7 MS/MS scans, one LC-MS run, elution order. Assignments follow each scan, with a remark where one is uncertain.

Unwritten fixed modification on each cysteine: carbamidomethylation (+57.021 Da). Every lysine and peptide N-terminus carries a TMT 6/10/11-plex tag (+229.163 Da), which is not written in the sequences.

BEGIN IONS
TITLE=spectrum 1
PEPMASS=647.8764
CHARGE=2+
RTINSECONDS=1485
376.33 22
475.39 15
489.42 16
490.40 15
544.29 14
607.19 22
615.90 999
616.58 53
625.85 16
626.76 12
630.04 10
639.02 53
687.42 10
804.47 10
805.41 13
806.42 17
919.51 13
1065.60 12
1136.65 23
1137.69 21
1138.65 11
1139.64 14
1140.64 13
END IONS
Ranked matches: {"NTVM(+15.99)EVK": "very likely, 90%"}
Theoretical neutral mass: 1293.7368 Da
Intensity explained: 7%
Residues the ladder does not order: N1-E5
Ion assignments: 376.33 y1 | 475.39 y2 | 639.02 parent-H2O++ | 919.51 b6

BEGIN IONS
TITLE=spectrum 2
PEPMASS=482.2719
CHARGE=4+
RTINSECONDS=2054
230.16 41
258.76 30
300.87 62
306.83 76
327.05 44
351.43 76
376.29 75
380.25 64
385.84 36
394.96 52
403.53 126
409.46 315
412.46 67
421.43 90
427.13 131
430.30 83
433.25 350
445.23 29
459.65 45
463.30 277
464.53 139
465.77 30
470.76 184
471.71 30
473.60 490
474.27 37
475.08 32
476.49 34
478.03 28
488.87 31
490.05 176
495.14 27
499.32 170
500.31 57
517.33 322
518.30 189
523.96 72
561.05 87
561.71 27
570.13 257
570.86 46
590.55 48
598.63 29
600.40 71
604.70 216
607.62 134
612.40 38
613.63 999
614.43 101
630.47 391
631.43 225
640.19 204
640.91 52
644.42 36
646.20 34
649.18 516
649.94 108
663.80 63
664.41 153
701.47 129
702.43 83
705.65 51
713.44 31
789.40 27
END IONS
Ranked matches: {"SISLASCHQLHSK": "near certain, 99%"}
Theoretical neutral mass: 1925.0559 Da
Intensity explained: 57%
Residues the ladder does not order: S1-I2
Ion assignments: 376.29 y1 | 409.46 y8+++ | 421.43 y5++ | 430.30 b2 | 433.25 y9+++ | 463.30 y2 | 470.76 y10+++ | 490.05 y6++ | 499.32 b3-H2O | 500.31 b3-H2O isotope | 517.33 b3 | 561.05 y7-H2O++ | 570.13 y7++ | 600.40 y3 | 607.62 b9++ | 612.40 b4-H2O | 613.63 y8++ | 630.47 b4 | 649.18 y9++ | 701.47 b5 | 713.44 y4

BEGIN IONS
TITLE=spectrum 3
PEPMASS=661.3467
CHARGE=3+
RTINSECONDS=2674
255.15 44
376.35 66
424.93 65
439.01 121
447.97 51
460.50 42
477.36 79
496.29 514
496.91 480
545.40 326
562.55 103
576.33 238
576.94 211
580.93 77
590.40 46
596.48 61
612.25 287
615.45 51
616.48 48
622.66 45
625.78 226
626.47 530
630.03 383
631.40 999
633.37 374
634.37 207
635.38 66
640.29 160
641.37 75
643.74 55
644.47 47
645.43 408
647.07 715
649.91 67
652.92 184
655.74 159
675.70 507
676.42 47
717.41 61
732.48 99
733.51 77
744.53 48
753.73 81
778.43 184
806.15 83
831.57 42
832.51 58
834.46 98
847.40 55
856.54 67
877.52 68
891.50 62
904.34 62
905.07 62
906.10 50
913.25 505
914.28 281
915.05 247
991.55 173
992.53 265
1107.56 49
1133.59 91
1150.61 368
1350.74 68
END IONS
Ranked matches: {"KCEDCVVPYTPR": "near certain, 99%"}
Theoretical neutral mass: 1981.0167 Da
Intensity explained: 23%
Residues the ladder does not order: K1-E3, D4-C5, P8-R12
Ion assignments: 255.15 y2-NH3 | 439.01 b3++ | 496.29 y8++ or b4++ | 576.33 b5++ | 615.45 y5-H2O | 625.78 b6++ | 633.37 y5 | 655.74 parent-H2O+++ | 675.70 b7++ | 732.48 y6 | 831.57 y7 | 991.55 y8 or b4 | 1133.59 b5-H2O

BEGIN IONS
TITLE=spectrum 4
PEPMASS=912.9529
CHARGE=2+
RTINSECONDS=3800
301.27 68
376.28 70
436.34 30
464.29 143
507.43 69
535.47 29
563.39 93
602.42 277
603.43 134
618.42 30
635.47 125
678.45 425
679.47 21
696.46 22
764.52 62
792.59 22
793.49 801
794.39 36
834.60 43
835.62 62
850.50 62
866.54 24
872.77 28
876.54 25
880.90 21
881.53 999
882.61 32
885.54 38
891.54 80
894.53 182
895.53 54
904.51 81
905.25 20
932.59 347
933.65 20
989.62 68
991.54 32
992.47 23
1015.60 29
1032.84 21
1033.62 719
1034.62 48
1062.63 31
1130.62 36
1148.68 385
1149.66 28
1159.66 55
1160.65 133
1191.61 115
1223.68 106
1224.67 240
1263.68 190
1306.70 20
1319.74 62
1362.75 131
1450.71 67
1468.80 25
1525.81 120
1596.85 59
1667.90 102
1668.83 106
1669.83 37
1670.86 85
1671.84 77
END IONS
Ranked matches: {"GSLDPYEGQEVM(+15.99)VR": "toss-up, 45%", "AFGEGASARPRCCR with an M+1 precursor": "long shot, 5%"}
Ion assignments, assuming the first: 602.42 b4 | 603.43 b4 isotope | 991.54 b7 | 992.47 b7 isotope | 1159.66 b9-NH3 | 1223.68 y10

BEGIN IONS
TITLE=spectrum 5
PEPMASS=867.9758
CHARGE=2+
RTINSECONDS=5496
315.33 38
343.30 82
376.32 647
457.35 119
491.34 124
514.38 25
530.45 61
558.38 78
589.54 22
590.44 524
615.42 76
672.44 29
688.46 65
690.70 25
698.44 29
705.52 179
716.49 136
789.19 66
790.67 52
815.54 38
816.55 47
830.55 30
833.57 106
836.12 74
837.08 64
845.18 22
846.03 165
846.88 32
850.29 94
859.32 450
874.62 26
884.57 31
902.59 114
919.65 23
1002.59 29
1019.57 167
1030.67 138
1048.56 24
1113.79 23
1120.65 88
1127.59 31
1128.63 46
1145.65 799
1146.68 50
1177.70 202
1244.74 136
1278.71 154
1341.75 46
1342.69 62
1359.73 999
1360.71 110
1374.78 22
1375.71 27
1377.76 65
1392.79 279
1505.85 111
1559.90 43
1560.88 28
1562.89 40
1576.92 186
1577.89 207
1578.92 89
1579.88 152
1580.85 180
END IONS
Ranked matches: {"LNTGTWQDVDK": "near certain, 99%"}
Theoretical neutral mass: 1733.9354 Da
Intensity explained: 76%
Residues the ladder does not order: none
Ion assignments: 315.33 a1 | 343.30 b1 | 376.32 y1 | 457.35 b2 | 491.34 y2 | 530.45 a3 | 558.38 b3 | 589.54 y8++ | 590.44 y3 | 615.42 b4 | 698.44 b5-H2O | 705.52 y4 | 716.49 b5 | 815.54 y5-H2O | 816.55 y5-NH3 | 833.57 y5 | 859.32 parent-H2O++ | 874.62 a6 | 884.57 b6-H2O | 902.59 b6 | 1019.57 y6 | 1030.67 b7 | 1120.65 y7 | 1127.59 b8-H2O | 1128.63 b8-NH3 | 1145.65 b8 | 1146.68 b8 isotope | 1177.70 y8 | 1244.74 b9 | 1278.71 y9 | 1341.75 b10-H2O | 1342.69 b10-NH3 | 1359.73 b10 | 1360.71 b10 isotope | 1374.78 y10-H2O | 1375.71 y10-NH3 | 1392.79 y10

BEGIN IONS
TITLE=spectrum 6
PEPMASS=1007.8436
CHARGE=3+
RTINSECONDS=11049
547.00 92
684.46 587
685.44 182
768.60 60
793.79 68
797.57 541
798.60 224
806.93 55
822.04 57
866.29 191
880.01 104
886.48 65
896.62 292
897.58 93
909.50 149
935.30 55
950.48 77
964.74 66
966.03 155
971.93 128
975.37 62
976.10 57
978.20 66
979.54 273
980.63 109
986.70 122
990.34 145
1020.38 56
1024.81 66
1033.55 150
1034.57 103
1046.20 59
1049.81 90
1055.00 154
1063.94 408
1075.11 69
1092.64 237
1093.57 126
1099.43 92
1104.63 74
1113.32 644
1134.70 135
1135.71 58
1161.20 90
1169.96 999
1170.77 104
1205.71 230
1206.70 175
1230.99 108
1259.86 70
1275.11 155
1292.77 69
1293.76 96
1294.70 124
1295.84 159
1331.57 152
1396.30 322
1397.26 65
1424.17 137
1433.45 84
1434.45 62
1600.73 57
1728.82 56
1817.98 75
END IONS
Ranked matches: {"NSMCSGLIISSGYQCTHVLPILEGR": "near certain, 99%"}
Theoretical neutral mass: 3020.5085 Da
Intensity explained: 67%
Residues the ladder does not order: N1-M3, C4-G6, Y13-Q14, P20-I21, E23-G24
Ion assignments: 547.00 b8++ | 684.46 y6 | 685.44 y6 isotope | 793.79 y13++ | 797.57 y7 | 798.60 y7 isotope | 822.04 y14++ | 866.29 b6 | 896.62 y8 | 897.58 y8 isotope | 979.54 b7 | 980.63 b7 isotope | 1033.55 y9 | 1034.57 y9 isotope | 1063.94 b17++ | 1092.64 b8 | 1093.57 b8 isotope | 1113.32 b18++ | 1134.70 y10 | 1135.71 y10 isotope | 1169.96 b19++ | 1205.71 b9 | 1206.70 b9 isotope | 1230.99 y22++ | 1275.11 b21++ | 1292.77 b10 | 1294.70 y11 | 1331.57 b22++ | 1424.17 b24++

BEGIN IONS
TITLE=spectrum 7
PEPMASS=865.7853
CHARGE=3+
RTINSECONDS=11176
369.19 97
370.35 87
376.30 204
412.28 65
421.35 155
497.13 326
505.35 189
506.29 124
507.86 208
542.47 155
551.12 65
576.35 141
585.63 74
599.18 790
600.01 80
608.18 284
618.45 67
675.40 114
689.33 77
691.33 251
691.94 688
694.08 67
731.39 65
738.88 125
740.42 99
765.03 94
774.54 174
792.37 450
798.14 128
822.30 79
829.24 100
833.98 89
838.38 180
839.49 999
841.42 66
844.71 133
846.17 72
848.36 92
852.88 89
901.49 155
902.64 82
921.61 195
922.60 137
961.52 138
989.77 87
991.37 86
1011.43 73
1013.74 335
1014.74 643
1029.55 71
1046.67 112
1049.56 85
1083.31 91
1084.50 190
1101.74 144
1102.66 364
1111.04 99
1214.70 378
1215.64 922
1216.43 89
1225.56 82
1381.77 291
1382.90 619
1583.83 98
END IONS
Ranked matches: {"DSEGLGISIIGM(+15.99)GAGADMGLEK": "near certain, 98%"}
Theoretical neutral mass: 2594.3337 Da
Intensity explained: 25%
Residues the ladder does not order: D1-L5, G6-I7, S8-I10, G11-A14, D17-M18
Ion assignments: 376.30 y1 | 497.13 y7++ | 505.35 y2 | 618.45 y3 | 675.40 y4 | 691.33 y12++ | 731.39 b5 | 738.88 b13++ or y13-H2O++ | 765.03 b14-H2O++ | 848.36 y15++ | 901.49 b7 | 902.64 b7 isotope | 921.61 y6 | 922.60 y6 isotope | 989.77 y18++ or b19++ | 1049.56 y8 | 1101.74 b21-H2O++ or b9 | 1111.04 b21++ | 1214.70 b10 | 1381.77 y12

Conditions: The biological material was derived from Homo sapiens. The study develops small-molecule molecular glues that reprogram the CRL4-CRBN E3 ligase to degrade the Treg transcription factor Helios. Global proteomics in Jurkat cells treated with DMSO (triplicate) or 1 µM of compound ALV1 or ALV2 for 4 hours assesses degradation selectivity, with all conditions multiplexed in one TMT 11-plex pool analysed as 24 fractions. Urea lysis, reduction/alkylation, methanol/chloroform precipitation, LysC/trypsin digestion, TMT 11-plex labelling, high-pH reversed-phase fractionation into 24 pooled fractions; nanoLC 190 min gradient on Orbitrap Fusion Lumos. Conditions of this sample: run type: fraction series; strain: Jurkat; material: cells; health: T-cell acute lymphoblastic leukemia cell line; time: 4 hours; tmt channels: vehicle (DMSO) x3, ALV1 1 µM, ALV2 1 µM; fraction: 10. Proteolysis: trypsin. Instrument and fragmentation method: Orbitrap Fusion Lumos, CID. MS2 resolution: low (0.5 m/z tolerance).